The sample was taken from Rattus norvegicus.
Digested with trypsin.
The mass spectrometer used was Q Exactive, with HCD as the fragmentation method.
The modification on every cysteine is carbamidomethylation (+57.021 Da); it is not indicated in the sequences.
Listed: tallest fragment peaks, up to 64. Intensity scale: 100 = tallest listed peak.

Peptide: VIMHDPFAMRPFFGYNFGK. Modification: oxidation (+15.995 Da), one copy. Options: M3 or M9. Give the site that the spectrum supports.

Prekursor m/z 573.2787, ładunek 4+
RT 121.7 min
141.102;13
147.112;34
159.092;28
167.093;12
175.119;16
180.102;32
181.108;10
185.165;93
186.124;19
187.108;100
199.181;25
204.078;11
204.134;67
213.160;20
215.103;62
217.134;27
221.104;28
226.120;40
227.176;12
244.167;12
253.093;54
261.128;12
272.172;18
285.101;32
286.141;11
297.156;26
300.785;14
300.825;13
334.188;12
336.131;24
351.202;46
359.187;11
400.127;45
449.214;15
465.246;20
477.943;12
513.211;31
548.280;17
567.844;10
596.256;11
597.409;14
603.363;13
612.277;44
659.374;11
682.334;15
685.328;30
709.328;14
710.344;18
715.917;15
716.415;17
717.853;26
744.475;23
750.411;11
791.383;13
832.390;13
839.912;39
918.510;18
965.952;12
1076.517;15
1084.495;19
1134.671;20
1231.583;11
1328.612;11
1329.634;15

The modification is placed on M3, which gives VIM[Oxidation]HDPFAMRPFFGYNFGK. ion(s): b5 at 612.277, y12²⁺ at 717.853 and y14²⁺ at 839.912 | fits: M3 | does not fit: M9.

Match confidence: 0.99
Fragment assignments:
187.108	y2-NH3
185.165	a2
204.134	y2
351.202	y3
400.127	internal-M[Oxidation]HD
612.277	b5
839.912	y14²⁺
147.112	y1
513.211	internal-IM[Oxidation]HD
685.328	y6
717.853	y12²⁺
213.160	b2
465.246	y4
186.124	y2-H2O
548.280	b5-CH4SO
1076.517	y9
682.334	y11²⁺
449.214	internal-PFFG
709.328	b6
791.383	y13²⁺
832.390	y7
965.952	y16²⁺
359.187	internal-AMR